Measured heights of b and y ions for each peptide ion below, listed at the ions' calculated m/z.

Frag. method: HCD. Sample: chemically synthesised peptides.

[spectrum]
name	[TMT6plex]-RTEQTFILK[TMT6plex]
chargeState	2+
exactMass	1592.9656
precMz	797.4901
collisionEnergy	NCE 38
M/Z	abundance	ion
376.276	999	y1
386.271	370	b1
487.319	100	b2
489.360	529	y2
496.772	110	b6(2+)
553.314	80	b7(2+)
602.444	170	y3
616.362	400	b3
744.420	80	b4
749.512	180	y4
850.560	110	y5
978.619	140	y6
992.536	90	b6
1105.620	170	b7
1208.709	200	y8
1218.704	190	b8

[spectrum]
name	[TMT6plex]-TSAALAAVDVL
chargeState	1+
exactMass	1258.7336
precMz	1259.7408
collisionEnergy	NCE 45
M/Z	abundance	ion
331.218	340	b1
418.250	719	b2
445.266	30	y4
489.287	999	b3
516.303	20	y5
560.324	999	b4
673.408	320	b5
744.445	130	b6
815.482	10	b7

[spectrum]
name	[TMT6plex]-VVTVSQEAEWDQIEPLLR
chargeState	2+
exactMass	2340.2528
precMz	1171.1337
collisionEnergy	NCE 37
M/Z	abundance	ion
175.119	210	y1
329.239	999	b1
428.307	619	b2
498.340	669	y4
529.355	619	b3
627.382	110	y5
628.423	350	b4
715.455	170	b5
740.466	100	y6
843.514	110	b6
868.525	579	y7
972.556	160	b7
983.552	90	y8
1043.593	120	b8
1169.631	140	y9
1172.636	160	b9
1369.711	90	y11
1473.742	90	b11
1713.844	100	y14

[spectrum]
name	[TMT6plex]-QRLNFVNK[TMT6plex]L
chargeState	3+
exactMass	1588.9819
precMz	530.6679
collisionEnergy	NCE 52
M/Z	abundance	ion
120.081	999	immonium F
132.102	60	y1
257.669	130	b2(2+)
358.229	400	b1
371.232	160	b4(2+)
425.273	20	y5(2+)
444.766	60	b5(2+)
489.360	120	y2
494.301	20	b6(2+)
514.330	60	b2
551.322	30	b7(2+)
603.403	160	y3
627.414	40	b3
702.471	40	y4
741.457	90	b4
888.525	50	b5
1101.637	50	b7

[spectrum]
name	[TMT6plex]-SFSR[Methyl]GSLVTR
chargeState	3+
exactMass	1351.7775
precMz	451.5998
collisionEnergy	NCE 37
M/Z	abundance	ion
175.119	999	y1
276.167	200	y2
317.202	250	b1
361.213	130	b4(2+)
375.235	360	y3
389.724	20	b5(2+)
433.240	330	b6(2+)
445.264	60	y8(2+)
464.271	330	b2
488.319	190	y4
489.782	639	b7(2+)
518.799	130	y9(2+)
539.316	420	b8(2+)
551.303	290	b3
575.351	210	y5
589.840	320	b9(2+)
632.373	729	y6
978.557	80	b7

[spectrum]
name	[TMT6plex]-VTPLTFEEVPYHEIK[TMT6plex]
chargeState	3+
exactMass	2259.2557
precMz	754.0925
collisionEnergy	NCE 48
M/Z	abundance	ion
329.239	699	b1
376.276	709	y1
378.234	180	y4(2+)
430.286	999	b2
489.360	589	y2
527.339	40	b3
618.402	430	y3
640.423	380	b4
741.471	420	b5
755.461	130	y4
888.539	90	b6
918.525	30	y5
1015.577	40	y6
1017.582	100	b7
1146.624	60	b8